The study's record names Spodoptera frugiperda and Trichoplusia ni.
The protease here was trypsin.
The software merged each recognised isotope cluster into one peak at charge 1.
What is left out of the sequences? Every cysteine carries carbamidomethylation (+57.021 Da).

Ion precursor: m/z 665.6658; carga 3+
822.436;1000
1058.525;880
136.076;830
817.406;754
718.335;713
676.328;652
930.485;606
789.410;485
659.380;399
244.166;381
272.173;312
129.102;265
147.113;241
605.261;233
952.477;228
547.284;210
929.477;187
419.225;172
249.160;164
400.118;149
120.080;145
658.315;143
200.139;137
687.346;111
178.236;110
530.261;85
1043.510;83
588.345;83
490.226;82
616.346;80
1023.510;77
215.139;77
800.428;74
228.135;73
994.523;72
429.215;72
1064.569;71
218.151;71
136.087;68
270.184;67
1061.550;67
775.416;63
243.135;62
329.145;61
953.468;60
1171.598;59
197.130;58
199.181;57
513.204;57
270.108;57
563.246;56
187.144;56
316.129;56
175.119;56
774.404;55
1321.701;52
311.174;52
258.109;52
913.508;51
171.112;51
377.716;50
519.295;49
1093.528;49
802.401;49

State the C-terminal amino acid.
Lysine, K.

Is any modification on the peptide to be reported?
No reportable modification.

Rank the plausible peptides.
* LGVFAQPDGSAYLEQGNTK (99%)

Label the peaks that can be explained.
120.08 = immonium F; 129.10 = y1-18; 136.08 = immonium Y; 147.11 = y1; 171.11 = b2; 270.11 = int PDG; 270.18 = b3; 419.23 = y4; 530.26 = y5-17; 547.28 = y5; 616.35 = b6; 658.32 = y6-18; 676.33 = y6; 789.41 = y7; 952.48 = y8; 1023.51 = y9; 1043.51 = b11; 1093.53 = y10-17

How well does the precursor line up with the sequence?
The calculated m/z equals 665.6654; accordingly, the error equals +0.5 ppm.

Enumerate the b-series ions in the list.
b2, b3, b6 and b11.

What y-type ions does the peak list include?
y1, y4, y5, y6, y7, y8 and y9.